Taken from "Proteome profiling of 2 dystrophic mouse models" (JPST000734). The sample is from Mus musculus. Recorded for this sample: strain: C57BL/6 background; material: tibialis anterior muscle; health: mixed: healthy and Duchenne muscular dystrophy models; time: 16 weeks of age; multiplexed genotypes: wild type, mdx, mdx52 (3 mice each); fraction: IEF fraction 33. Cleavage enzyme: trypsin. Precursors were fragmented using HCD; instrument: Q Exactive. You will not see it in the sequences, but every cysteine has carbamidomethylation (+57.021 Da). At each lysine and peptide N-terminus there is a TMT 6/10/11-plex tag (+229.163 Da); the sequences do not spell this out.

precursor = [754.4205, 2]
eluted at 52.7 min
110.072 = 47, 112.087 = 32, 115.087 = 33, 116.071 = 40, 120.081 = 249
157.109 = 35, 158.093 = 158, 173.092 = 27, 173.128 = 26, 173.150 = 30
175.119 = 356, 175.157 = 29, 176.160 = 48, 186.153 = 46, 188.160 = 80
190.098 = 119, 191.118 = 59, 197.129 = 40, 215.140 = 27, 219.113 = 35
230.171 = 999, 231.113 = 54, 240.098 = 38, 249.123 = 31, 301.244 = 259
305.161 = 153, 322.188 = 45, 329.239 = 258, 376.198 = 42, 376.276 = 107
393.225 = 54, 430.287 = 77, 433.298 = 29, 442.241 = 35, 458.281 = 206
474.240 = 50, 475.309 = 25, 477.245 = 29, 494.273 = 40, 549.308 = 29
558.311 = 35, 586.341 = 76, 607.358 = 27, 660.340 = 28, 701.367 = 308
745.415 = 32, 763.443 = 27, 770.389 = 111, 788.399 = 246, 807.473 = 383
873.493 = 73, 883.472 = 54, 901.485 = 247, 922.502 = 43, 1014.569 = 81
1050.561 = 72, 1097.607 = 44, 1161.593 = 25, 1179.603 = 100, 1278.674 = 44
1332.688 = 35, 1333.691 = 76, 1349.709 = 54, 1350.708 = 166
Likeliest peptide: VEQDSLLTAFR
Probability correct: 99%
Chemical formula: C64[13C]4H111N16[15N]O21 | Monoisotopic mass: 1506.8245 Da | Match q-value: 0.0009 | From protein: Ataxin-10 (Atxn10, P28658) | Location: 123-133 | Species: Mus musculus
Assignments: 112.087 [immonium R-NH3] | 120.081 [immonium F] | 157.109 [y1-H2O] | 158.093 [y1-NH3] | 173.092 [int(TA)] | 175.119 [y1] | 191.118 [int(AF-CO)] | 197.129 [int(LT-H2O)] | 215.140 [int(LT)] | 219.113 [int(AF)] | 230.171 [intact tag] | 301.244 [a1] | 305.161 [y2-NH3] | 322.188 [y2] | 329.239 [b1] | 376.198 [y3-NH3] | 393.225 [y3] | 430.287 [a2] | 458.281 [b2] | 477.245 [y4-NH3] | 494.273 [y4] | 586.341 [b3] | 607.358 [y5] | 701.367 [b4] | 745.415 [precursor-H2O++] | 770.389 [b5-H2O] | 788.399 [b5] | 807.473 [y7] | 873.493 [a6] | 883.472 [b6-H2O] | 901.485 [b6] | 922.502 [y8] | 1014.569 [b7] | 1050.561 [y9] | 1097.607 [b8-H2O] | 1161.593 [y10-H2O] | 1179.603 [y10]